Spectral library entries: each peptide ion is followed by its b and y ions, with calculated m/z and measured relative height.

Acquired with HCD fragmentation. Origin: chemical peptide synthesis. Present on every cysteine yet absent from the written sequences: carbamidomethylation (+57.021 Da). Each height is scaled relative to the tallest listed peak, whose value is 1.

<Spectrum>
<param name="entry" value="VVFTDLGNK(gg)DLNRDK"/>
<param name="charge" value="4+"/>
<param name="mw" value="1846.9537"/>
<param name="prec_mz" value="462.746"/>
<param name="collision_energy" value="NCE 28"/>
<moz>147.113 199.144 262.140 323.188 346.213 372.863 391.871 418.241 429.565 467.908 501.590 501.770 532.284 550.613 558.791 562.287 587.302 643.844 645.368 701.358 751.882 760.395 825.416 1002.533 1173.597</moz>
<y>0.050 0.240 0.020 0.060 0.020 0.010 0.020 0.020 0.050 0.010 0.030 0.040 0.070 0.100 0.120 0.050 0.580 0.420 0.080 1.000 0.940 0.080 0.130 0.020 0.020</y>
<annotation>"y1" "b2" "y2" "y5++" "b3" "y8+++" "y9+++" "y3" "y10+++" "y11+++" "y12+++" "y7++" "y4" "y13+++" "y8++" "b5" "y9++" "y10++" "y5" "y11++" "y12++" "y6" "y13++" "y7" "y9"</annotation>
</Spectrum>

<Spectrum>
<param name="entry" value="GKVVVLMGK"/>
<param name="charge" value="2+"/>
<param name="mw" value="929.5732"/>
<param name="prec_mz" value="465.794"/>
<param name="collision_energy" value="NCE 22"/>
<moz>147.113 186.124 204.134 285.192 335.175 384.261 437.283 448.259 483.329 547.327 596.413 646.396 727.453 745.464 784.475</moz>
<y>0.030 0.920 0.110 0.320 0.110 0.150 0.060 0.210 0.080 0.270 0.050 0.670 0.060 1.000 0.020</y>
<annotation>"y1" "b2" "y2" "b3" "y3" "b4" "y8++" "y4" "b5" "y5" "b6" "y6" "b7" "y7" "b8"</annotation>
</Spectrum>

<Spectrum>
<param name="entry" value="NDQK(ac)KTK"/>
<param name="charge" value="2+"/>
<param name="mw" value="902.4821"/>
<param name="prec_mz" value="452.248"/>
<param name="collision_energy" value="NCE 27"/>
<moz>147.113 230.077 248.160 337.713 358.136 376.255 395.227 528.241 546.361 674.420 757.384 789.446</moz>
<y>0.480 0.340 0.490 0.410 0.130 0.150 1.000 0.220 0.450 0.510 0.190 0.260</y>
<annotation>"y1" "b2" "y2" "y5++" "b3" "y3" "y6++" "b4" "y4" "y5" "b6" "y6"</annotation>
</Spectrum>

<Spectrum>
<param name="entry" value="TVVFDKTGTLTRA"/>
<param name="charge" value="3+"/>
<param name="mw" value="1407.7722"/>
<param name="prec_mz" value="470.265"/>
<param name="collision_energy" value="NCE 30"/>
<moz>201.123 300.192 347.204 424.253 460.288 481.767 555.301 561.336 604.835 618.357 654.370 719.405 847.500 962.527 1109.595</moz>
<y>0.460 0.040 0.050 0.200 0.050 0.220 0.580 0.070 1.000 0.360 0.030 0.500 0.090 0.160 0.020</y>
<annotation>"b2" "b3" "y3" "y8++" "y4" "y9++" "y10++" "y5" "y11++" "y6" "y12++" "y7" "y8" "y9" "y10"</annotation>
</Spectrum>

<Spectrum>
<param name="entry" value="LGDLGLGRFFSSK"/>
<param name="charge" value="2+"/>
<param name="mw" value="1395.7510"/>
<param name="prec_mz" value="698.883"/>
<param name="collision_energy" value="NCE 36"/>
<moz>147.113 171.113 234.145 286.140 321.177 399.224 456.245 468.245 471.264 499.775 556.317 613.830 615.314 642.341 771.415 782.452 828.436 929.520 941.520 998.542 1076.589 1111.626 1163.621 1226.653 1250.653 1283.674</moz>
<y>0.200 0.200 0.260 1.000 0.170 0.010 0.090 0.060 0.020 0.110 0.340 0.090 0.060 0.200 0.020 0.070 0.400 0.060 0.240 0.990 0.070 0.220 0.080 0.090 0.050 0.210</y>
<annotation>"y1" "b2" "y2" "b3" "y3" "b4" "b5" "y4" "y8++" "y9++" "y10++" "y11++" "y5" "y12++" "y6" "b8" "y7" "b9" "y8" "y9" "b10" "y10" "b11" "y11" "b12" "y12"</annotation>
</Spectrum>

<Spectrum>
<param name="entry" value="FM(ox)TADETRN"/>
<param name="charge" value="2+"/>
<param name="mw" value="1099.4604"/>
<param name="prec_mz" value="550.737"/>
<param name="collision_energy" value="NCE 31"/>
<moz>133.061 289.162 295.111 390.210 396.159 477.203 484.711 519.252 634.279 705.316 806.364 953.399</moz>
<y>0.010 0.020 0.200 0.120 0.070 0.030 0.010 0.200 0.250 0.310 1.000 0.060</y>
<annotation>"y1" "y2" "b2" "y3" "b3" "y8++" "b8++" "y4" "y5" "y6" "y7" "y8"</annotation>
</Spectrum>

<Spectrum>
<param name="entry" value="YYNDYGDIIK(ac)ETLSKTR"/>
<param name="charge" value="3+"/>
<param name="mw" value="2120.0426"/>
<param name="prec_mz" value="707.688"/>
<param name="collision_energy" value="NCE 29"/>
<moz>175.119 276.167 327.134 404.262 441.177 491.294 502.790 556.204 559.332 604.378 615.874 673.388 701.899 705.425 783.430 834.468 840.944 897.965 979.497 1004.573 1117.658 1230.742 1345.769 1402.790</moz>
<y>0.030 0.030 0.130 0.020 0.020 0.080 0.050 0.050 0.050 0.040 0.070 0.050 0.330 0.100 0.330 0.170 0.300 1.000 0.240 0.200 0.150 0.040 0.020 0.050</y>
<annotation>"y1" "y2" "b2" "y3" "b3" "y4" "y8++" "b4" "y9++" "y5" "y10++" "y11++" "y12++" "y6" "y13++" "y7" "y14++" "y15++" "y16++" "y8" "y9" "y10" "y11" "y12"</annotation>
</Spectrum>

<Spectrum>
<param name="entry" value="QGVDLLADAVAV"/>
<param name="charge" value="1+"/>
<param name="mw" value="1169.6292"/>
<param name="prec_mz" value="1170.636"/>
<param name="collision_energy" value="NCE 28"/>
<moz>285.156 400.183 513.267 626.351 697.388 812.415 883.452 982.520 1053.557</moz>
<y>0.070 0.150 0.250 0.350 0.300 0.500 1.000 0.700 0.260</y>
<annotation>"b3" "b4" "b5" "b6" "b7" "b8" "b9" "b10" "b11"</annotation>
</Spectrum>

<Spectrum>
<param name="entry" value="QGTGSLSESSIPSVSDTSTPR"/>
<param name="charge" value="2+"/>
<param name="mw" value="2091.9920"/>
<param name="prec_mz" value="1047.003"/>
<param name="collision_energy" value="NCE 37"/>
<moz>175.119 186.087 272.172 287.135 344.156 373.219 460.251 544.273 561.299 676.326 763.358 862.427 949.458 1046.511 1047.495 1159.595 1246.627 1333.659 1462.702 1532.708 1549.734 1662.818</moz>
<y>0.040 0.030 0.120 0.020 0.020 0.020 0.040 0.010 0.340 0.030 0.100 0.030 0.060 1.000 0.290 0.090 0.110 0.170 0.070 0.020 0.160 0.030</y>
<annotation>"y1" "b2" "y2" "b3" "b4" "y3" "y4" "b6" "y5" "y6" "y7" "y8" "y9" "y10" "b11" "y11" "y12" "y13" "y14" "b16" "y15" "y16"</annotation>
</Spectrum>

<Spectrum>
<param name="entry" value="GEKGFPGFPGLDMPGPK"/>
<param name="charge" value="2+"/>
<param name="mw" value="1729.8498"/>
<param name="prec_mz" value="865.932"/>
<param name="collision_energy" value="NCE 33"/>
<moz>147.113 187.071 244.166 301.187 315.166 372.188 398.240 519.256 529.280 606.808 616.309 644.307 680.342 772.900 814.413 820.399 911.466 1058.534 1115.555 1212.608 1359.677 1416.698</moz>
<y>0.050 0.030 0.120 0.050 0.030 0.280 0.520 0.460 0.300 0.040 0.040 0.080 0.030 0.120 0.030 0.090 0.670 0.040 0.140 1.000 0.040 0.100</y>
<annotation>"y1" "b2" "y2" "y3" "b3" "b4" "y4" "b5" "y5" "y12++" "b6" "y6" "y13++" "y15++" "y8" "b8" "y9" "y10" "y11" "y12" "y13" "y14"</annotation>
</Spectrum>

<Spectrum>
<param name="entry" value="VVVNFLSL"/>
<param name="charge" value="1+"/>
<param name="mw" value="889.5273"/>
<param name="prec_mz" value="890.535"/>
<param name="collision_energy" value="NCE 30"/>
<moz>199.144 219.134 298.213 332.218 412.255 479.286 559.324 593.329 672.408 759.440</moz>
<y>0.870 0.170 0.300 0.120 0.610 0.040 1.000 0.030 0.160 0.040</y>
<annotation>"b2" "y2" "b3" "y3" "b4" "y4" "b5" "y5" "b6" "b7"</annotation>
</Spectrum>

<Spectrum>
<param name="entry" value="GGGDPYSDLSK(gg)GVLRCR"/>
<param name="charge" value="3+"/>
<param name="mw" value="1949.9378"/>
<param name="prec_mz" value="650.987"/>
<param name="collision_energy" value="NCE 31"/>
<moz>115.050 172.072 175.119 287.099 380.716 384.151 501.785 545.301 547.215 601.843 659.356 702.872 784.404 832.930 890.444 918.955</moz>
<y>0.080 0.140 0.020 0.180 0.010 0.030 0.010 0.040 0.020 0.150 0.100 0.510 0.340 1.000 0.030 0.030</y>
<annotation>"b2" "b3" "y1" "b4" "y6++" "b5" "y7++" "y8++" "b6" "y9++" "y10++" "y11++" "y12++" "y13++" "y14++" "y15++"</annotation>
</Spectrum>

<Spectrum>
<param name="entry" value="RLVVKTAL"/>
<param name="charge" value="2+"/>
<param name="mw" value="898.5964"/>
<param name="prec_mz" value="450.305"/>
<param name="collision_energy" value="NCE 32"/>
<moz>132.102 203.139 270.192 298.716 304.187 349.240 369.261 384.758 432.282 468.329 531.350 596.424 697.472 768.509</moz>
<y>0.250 0.350 0.030 0.020 0.050 0.460 0.200 0.430 0.070 0.570 0.010 1.000 0.110 0.050</y>
<annotation>"y1" "y2" "b2" "b5++" "y3" "b6++" "b3" "b7++" "y4" "b4" "y5" "b5" "b6" "b7"</annotation>
</Spectrum>

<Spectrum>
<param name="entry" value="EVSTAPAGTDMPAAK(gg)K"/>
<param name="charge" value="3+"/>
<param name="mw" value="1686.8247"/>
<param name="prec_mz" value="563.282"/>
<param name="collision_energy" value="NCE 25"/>
<moz>147.113 229.118 314.692 380.213 389.251 460.288 488.235 531.325 552.279 600.806 628.378 636.324 656.325 686.848 713.346 730.364 759.418 874.445 929.421 975.493 1032.514 1060.462 1103.551 1200.604</moz>
<y>0.050 0.080 0.350 0.040 0.020 0.040 0.070 0.060 0.020 1.000 0.640 0.270 0.020 0.040 0.030 0.240 0.080 0.070 0.100 0.020 0.060 0.010 0.020 0.030</y>
<annotation>"y1" "b2" "y5++" "y6++" "y2" "y3" "b5" "y4" "y10++" "y11++" "y5" "y12++" "b7" "y13++" "b8" "y14++" "y6" "y7" "b10" "y8" "y9" "b11" "y10" "y11"</annotation>
</Spectrum>